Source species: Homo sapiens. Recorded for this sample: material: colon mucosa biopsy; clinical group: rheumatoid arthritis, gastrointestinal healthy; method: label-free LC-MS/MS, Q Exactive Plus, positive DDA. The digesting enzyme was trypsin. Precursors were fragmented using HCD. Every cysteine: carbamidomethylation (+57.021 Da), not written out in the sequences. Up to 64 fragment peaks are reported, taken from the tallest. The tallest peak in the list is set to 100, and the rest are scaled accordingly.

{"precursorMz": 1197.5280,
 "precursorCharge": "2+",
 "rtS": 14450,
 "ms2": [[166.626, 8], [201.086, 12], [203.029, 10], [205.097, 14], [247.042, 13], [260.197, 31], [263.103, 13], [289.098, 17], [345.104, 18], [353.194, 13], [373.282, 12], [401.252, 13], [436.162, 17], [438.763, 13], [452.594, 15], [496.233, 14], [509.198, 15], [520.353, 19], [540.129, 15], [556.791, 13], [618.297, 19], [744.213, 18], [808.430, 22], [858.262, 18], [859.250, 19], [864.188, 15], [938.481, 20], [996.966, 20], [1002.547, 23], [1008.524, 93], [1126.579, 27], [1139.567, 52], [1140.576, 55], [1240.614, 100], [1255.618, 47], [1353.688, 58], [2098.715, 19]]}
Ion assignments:
260.20: y2 +IK
373.28: y3 +I
520.35: y4 +F
808.43: y6 +CQ
1008.52: y8 +AE
1139.57: y9 +M
1240.61: y10 +T
1353.69: y11 +L
205.10: b2 +GF
201.09: internal-AE
263.10: internal-FD
289.10: internal-CQ
345.10: internal-DDN
1140.58: y9 13C
Candidate peptides:
* GFDDNNDDFLTMAECQFIIK at M+1, probability 85%
PTMs: only the fixed ones
Explained intensity: 56%
Backbone bonds with an ion: 9 of 19
Organism: Homo sapiens